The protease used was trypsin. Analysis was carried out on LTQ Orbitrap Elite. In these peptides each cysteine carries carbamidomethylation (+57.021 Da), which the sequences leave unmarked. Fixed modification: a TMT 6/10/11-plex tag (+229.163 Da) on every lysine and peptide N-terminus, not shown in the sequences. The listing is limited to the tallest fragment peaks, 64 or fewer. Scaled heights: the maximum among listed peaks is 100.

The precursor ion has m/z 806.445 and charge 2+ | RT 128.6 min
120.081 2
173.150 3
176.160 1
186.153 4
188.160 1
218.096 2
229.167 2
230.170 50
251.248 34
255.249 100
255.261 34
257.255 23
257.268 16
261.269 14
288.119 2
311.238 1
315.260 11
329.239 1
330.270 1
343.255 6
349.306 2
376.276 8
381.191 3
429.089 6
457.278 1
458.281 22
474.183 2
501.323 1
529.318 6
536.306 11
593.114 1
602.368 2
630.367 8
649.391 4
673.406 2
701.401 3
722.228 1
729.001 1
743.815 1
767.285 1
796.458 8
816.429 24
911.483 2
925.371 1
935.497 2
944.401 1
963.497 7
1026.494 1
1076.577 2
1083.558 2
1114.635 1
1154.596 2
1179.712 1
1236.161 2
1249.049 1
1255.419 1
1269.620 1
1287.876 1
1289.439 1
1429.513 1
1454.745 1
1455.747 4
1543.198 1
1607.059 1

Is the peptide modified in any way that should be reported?
None.

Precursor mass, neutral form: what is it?
1610.875 Da [(m/z − 1.00728) × 2].

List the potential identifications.
IDATADFICK
Confidence in the match: high

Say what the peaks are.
{"120.081": "F immonium", "230.170": "intact tag", "288.119": "internal DAT", "315.260": "a1", "343.255": "b1", "376.276": "y1", "458.281": "b2", "501.323": "a3", "529.318": "b3", "536.306": "y2", "602.368": "a4", "630.367": "b4", "649.391": "y3", "673.406": "a5", "701.401": "b5", "796.458": "y4", "816.429": "b6", "911.483": "y5", "935.497": "a7", "963.497": "b7", "1076.577": "b8", "1083.558": "y7", "1154.596": "y8", "1269.620": "y9"}

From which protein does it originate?
ATP-citrate synthase (A0A3Q2CBX8), residues 221 to 230; the same sequence is also encoded elsewhere (other genes: 1).

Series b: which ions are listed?
b1, b2, b3, b4, b5, b6, b7 and b8.

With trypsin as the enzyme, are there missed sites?
None were missed.

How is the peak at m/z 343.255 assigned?
At m/z 343.255: b1, corresponding to the first residue (I), charge 1+.